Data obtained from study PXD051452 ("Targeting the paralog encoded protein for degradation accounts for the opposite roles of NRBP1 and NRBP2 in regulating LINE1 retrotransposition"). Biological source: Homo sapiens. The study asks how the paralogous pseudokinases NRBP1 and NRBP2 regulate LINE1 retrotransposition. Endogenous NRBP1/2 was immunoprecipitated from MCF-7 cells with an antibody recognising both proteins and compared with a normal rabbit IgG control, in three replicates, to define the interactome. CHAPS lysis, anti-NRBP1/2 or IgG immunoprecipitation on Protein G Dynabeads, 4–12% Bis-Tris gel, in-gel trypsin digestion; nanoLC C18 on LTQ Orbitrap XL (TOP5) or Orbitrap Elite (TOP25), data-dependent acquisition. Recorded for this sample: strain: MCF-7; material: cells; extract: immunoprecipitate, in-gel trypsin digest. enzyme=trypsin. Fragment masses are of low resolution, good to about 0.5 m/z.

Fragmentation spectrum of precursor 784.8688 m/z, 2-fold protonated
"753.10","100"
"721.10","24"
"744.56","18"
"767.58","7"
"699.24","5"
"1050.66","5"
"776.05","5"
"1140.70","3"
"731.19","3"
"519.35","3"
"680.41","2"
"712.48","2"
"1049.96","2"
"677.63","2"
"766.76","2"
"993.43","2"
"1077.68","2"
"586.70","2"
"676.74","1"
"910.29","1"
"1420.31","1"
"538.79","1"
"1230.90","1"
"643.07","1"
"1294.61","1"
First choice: TNAAAM(+15.99)NM(+15.99)GRPFQK [fairly high, 90%]
PTMs: oxidation on M6 and oxidation on M8; Formula: C64H105N21O21S2; Calculated mass: 1567.7235 Da; Intensity explained: 9%; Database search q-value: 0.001; Protein match: La-related protein 4 (LARP4, Q71RC2); Location: 359-372; Protein's organism: Homo sapiens; Measured neutral mass: 1567.723 Da
Fragment annotation: [(519.35, "y4"), (776.05, "prec-H2O++"), (1050.66, "b10"), (1140.70, "y9"), (1294.61, "b12")]